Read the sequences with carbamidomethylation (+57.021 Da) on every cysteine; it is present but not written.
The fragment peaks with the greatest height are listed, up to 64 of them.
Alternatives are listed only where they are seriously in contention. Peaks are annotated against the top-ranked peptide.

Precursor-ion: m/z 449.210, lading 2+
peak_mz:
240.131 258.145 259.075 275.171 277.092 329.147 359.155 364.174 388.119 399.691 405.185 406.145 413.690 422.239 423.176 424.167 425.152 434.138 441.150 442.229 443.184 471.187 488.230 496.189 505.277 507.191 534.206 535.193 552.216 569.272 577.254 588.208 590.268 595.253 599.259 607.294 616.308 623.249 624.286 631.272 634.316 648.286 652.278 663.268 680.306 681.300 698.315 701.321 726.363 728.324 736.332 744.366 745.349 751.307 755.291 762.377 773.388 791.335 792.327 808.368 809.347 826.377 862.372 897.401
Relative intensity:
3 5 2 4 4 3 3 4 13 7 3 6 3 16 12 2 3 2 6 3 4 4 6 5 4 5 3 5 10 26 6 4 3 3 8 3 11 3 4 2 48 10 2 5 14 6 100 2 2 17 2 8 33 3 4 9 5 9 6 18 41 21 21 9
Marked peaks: y2+ +QK (275.17) | y3+ +F (422.24) | y4+ +M(ox) (569.27) | y5+ +E (698.32) | y6+ +Q (826.38) | y6++ (413.69) | b3+ +AQE (329.15) | b5+ +M(ox)F (623.25) | b6+ +Q (751.31) | y2-NH3+ (258.15) | y4-CH4SO+ (505.28) | y5-CH4SO+ (634.32) | y5-H2O+ (680.31) | y5-NH3+ (681.30) | y6-CH4SO+ (762.38) | y6-H2O+ (808.37) | y6-NH3+ (809.35) | a5+ (595.25)
Matches:
1) AQEM(ox)FQK (99%)
Elemental formula: C38H60N10O13S
Theoretical neutral mass: 896.4062 Da
Share of listed intensity explained: 53%
Cleavages seen: 6 of 6
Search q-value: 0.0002
Neutral mass: 896.405 Da

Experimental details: Organism(s): Mus musculus. Camk2a+ excitatory neurons in mice were labelled in vivo with a cell-type-specific BONCAT tool (mutant PheRS expressed under Camk2a-Cre), brain regions were dissected, and labelled nascent proteins were enriched and analysed by LC-MS. These runs compare cortex from a BONCAT transgenic mouse with a wild-type background control to identify labelled neuronal proteins. Brain tissue sonicated in urea/SDS lysis buffer, lipid and nucleic acid removal, pre-clearing, enrichment of azide-labelled proteins on DBCO agarose beads, digestion, desalting; nanoElute C18 25 cm, 32 min gradient, timsTOF Pro DDA-PASEF. Experimental condition: extract: BONCAT-labelled protein enrichment (DBCO beads). Digest: trypsin. The mass spectrometer used for acquisition was timsTOF Pro.